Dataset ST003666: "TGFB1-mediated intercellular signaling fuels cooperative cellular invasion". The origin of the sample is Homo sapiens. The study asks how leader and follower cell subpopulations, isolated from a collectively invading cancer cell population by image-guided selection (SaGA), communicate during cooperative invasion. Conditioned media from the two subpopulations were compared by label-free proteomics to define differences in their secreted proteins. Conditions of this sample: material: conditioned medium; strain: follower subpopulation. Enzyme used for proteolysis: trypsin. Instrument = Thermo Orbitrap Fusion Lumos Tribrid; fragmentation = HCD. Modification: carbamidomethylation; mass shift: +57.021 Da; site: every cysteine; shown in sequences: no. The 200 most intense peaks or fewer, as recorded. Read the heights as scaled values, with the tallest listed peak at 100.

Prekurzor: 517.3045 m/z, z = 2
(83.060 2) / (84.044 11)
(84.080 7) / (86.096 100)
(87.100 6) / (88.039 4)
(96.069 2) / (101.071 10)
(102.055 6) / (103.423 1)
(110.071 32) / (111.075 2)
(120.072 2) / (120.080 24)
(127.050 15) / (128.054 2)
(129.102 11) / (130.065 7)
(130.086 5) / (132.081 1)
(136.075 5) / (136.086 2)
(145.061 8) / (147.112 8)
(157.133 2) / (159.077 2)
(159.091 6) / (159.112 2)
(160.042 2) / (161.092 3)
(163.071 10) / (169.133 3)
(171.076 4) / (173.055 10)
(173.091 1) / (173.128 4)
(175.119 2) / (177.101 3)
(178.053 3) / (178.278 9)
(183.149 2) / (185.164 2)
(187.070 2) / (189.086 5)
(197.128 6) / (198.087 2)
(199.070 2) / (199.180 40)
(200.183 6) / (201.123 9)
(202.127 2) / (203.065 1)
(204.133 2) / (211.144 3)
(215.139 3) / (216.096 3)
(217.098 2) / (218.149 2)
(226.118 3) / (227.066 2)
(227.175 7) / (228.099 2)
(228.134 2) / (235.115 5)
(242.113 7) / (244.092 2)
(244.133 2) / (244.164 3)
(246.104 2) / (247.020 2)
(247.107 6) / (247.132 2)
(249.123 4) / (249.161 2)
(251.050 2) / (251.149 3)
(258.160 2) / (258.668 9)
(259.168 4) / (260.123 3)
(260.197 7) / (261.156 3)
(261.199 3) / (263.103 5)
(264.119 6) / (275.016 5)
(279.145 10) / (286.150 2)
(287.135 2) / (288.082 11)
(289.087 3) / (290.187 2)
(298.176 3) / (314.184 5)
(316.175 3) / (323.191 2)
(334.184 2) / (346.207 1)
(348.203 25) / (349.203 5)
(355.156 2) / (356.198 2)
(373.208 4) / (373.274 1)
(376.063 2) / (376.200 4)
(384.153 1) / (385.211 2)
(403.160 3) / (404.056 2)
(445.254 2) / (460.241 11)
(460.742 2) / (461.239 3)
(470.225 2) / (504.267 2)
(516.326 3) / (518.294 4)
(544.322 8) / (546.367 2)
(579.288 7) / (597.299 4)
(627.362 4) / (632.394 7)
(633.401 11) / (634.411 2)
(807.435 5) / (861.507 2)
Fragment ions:
ion	m/z
y2 +SG	163.071
y3 +T	264.119
y5 +PV	460.241
y6 +H	597.299
y8 +PI	807.435
b2 +LL	227.175
y2-H2O	145.061
y6-H2O	579.288
a2	199.180
int. PVT	298.176
int. HPV	334.184
int. PIH	348.203
int. PIHP	445.254
int. PIHPV	544.322
Imm-L/I	86.096
Imm-H	110.071
Imm-L/I M+1	87.100
Imm-H M+1	111.075
a2 M+1	200.183
int. PIH M+1	349.203
Interpretation: LLPIHPVTSG
Confidence: tentative
Not ruled out: -
Measured neutral mass: 1032.594 Da